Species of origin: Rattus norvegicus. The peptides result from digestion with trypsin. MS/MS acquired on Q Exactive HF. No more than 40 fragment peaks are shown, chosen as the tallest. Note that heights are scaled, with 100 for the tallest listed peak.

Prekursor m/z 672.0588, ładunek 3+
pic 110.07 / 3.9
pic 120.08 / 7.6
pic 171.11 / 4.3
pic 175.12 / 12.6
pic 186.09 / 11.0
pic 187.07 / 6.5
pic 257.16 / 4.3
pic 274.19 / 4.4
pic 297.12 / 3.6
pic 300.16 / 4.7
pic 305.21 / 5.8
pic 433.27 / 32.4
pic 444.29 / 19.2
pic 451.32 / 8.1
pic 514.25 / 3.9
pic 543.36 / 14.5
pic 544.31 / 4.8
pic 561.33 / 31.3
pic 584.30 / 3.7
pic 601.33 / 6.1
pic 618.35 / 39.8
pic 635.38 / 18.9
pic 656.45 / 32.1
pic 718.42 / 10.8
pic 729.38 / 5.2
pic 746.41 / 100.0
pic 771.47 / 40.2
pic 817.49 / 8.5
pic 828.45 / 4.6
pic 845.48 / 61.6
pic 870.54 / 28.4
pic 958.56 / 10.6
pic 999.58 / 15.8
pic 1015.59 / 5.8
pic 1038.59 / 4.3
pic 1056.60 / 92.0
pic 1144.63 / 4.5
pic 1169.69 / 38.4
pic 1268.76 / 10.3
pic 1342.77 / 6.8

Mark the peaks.
175.12 [y1 +R], 274.19 [y2 +V], 444.29 [y4 +GI], 543.36 [y5 +V], 656.45 [y6 +L], 771.47 [y7 +D], 870.54 [y8 +V], 999.58 [y9 +E], 1056.60 [y10 +G], 1169.69 [y11 +L], 1268.76 [y12 +V], 433.27 [b1 +[TMTpro]-Q], 561.33 [b2 +Q], 618.35 [b3 +G], 746.41 [b4 +Q], 845.48 [b5 +V], 958.56 [b6 +L], 1015.59 [b7 +G], 1144.63 [b8 +E], 257.16 [y2-NH3], 1038.59 [y10-H2O], 718.42 [y14-H2O++], 544.31 [b2-NH3], 601.33 [b3-NH3], 729.38 [b4-NH3], 828.45 [b5-NH3], 817.49 [a5], 171.11 [internal LG], 186.09 [internal QG], 187.07 [internal GE], 300.16 [internal LGE], 305.21 [tag ion]

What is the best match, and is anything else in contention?
[TMTpro]-QQGQVLGEVDLVGIVR
Certainty: 0.99

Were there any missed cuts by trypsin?
There are none.

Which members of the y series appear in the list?
y1, y2, y4, y5, y6, y7, y8, y9, y10, y11 and y12.

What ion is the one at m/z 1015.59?
The ion at m/z 1015.59 is b7, corresponding to the first 7 residues (QQGQVLG), charge 1+.